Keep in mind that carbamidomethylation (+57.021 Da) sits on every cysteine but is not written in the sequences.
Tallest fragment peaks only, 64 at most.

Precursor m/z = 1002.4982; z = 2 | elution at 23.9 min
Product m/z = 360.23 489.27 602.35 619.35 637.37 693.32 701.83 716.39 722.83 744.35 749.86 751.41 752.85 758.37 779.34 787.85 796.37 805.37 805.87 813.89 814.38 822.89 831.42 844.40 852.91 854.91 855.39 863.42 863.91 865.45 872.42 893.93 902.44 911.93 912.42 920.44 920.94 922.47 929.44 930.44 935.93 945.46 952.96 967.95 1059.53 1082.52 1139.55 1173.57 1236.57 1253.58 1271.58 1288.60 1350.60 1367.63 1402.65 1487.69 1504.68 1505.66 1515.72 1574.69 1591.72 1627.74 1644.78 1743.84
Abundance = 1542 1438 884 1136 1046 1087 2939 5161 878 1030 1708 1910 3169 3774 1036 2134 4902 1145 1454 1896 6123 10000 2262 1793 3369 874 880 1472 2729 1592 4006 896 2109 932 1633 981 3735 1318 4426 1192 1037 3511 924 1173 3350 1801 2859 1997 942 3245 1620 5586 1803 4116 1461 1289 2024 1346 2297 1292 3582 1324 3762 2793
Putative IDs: no peptide assigned
Precursor neutral mass: 2002.982 Da

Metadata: The specimen is from Plasmodium falciparum 3D7. Experimental condition: material: schizonts (in human erythrocytes); extract: anti-HA immunoprecipitate, SDS-PAGE gel band; fraction: gel band A. Protease for the digest: trypsin. The peptide ions were fragmented by CID; the mass spectrometer was Orbitrap Fusion Lumos.